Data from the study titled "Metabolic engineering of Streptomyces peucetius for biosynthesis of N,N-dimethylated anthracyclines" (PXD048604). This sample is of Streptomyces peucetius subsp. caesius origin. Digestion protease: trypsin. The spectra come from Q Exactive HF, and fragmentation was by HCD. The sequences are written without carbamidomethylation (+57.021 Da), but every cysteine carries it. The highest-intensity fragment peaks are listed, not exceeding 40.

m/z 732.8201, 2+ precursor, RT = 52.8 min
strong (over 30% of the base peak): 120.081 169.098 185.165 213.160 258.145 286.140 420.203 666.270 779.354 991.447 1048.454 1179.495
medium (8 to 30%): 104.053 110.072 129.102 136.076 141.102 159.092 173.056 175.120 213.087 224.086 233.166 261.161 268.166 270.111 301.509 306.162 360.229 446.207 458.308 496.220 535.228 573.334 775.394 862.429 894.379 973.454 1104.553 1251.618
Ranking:
- DGIMGPDLMDNMR, very strong, 99%
Share of listed intensity explained: 49%
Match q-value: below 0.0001
From protein: Thioredoxin reductase (trxB, A0ABY6I8R9)
Protein positions: 66-78
Measured neutral mass: 1463.626 Da
Order not shown by the fragments: D1-G2
Ion assignments: y1 (175.120), y2 (306.162), y3 (420.203), y4 (535.228), y5 (666.270), y6 (779.354), y7 (894.379), y8(2+) (496.220), y9 (1048.454), y10 (1179.495), b2 (173.056), b3 (286.140), a3 (258.145), internal PD (213.087), internal GPD (270.111), immonium M (104.053)